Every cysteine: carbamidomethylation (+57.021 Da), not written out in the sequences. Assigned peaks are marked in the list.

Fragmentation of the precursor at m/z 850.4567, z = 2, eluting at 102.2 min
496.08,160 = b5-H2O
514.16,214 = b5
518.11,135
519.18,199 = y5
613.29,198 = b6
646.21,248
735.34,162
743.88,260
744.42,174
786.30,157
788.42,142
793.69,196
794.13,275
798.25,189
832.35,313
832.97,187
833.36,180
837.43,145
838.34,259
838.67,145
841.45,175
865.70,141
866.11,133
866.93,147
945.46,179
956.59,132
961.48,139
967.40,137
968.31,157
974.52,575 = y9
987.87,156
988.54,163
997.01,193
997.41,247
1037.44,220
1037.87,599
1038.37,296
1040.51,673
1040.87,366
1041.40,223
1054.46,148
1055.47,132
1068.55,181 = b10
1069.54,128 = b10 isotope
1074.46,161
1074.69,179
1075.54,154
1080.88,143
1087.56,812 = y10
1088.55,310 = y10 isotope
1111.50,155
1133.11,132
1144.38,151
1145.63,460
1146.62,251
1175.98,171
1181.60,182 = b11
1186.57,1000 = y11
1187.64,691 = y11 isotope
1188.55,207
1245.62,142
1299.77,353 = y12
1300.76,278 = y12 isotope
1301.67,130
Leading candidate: ADDVIVIDNLIATEAK 0.90
Elemental formula: C74H126N18O27
Theoretical neutral mass: 1698.9040 Da
Precursor error: -3.0 ppm
Explained intensity: 34%
Bond coverage: 6 of 15
Precursor neutral mass: 1698.899 Da
Stretches of unproven order: A1-V4, D8-L10, A12-K16

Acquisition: The sample material stems from Rhizobium cf. leguminosarum. Recorded for this sample: material: whole cell lysate; treatment: sulfoquinovose. Digestion protease: trypsin. Run on LTQ Orbitrap Elite, fragmented with CID. MS2 resolution: low (0.5 m/z tolerance).